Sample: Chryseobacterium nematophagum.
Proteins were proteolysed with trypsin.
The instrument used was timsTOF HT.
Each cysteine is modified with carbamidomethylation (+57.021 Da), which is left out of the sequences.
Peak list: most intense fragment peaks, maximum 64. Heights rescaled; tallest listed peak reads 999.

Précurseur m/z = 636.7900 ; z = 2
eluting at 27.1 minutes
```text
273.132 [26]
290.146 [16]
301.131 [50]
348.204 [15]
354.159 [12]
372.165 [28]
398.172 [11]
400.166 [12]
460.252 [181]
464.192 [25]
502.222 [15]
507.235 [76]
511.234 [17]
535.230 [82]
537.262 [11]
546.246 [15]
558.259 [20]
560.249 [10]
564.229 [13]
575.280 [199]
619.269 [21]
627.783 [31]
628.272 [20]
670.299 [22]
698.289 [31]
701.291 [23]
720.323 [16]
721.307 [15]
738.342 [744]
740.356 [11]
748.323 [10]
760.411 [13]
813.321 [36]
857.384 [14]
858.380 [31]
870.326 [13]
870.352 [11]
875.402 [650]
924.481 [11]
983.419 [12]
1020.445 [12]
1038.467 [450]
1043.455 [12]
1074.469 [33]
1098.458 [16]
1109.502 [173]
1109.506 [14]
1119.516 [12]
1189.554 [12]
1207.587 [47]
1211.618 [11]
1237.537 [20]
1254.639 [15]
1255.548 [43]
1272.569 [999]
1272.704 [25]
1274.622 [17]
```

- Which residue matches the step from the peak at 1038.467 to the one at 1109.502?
  It works out to 71.035, which fits alanine (A) (residue mass 71.037).

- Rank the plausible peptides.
  YAYHYDGLN(deam)R (confident)

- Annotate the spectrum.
  y2 (290.146), y4 (460.252), y5 (575.280), y6 (738.342), y7 (875.402), y8 (1038.467), y9 (1109.502), b3 (398.172), b4 (535.230), b5 (698.289), b6 (813.321), b8 (983.419), b9 (1098.458), y5-NH3 (558.259), y7-H2O (857.384), y7-NH3 (858.380), y9-H2O^2 (546.246), a4 (507.235), a5 (670.299), prec-H2O^2 (627.783), prec-NH3^2 (628.272), prec (1272.569), internal YH (301.131), internal AYH (372.165), internal YHY (464.192)

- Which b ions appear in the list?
  b3, b4, b5, b6, b8 and b9.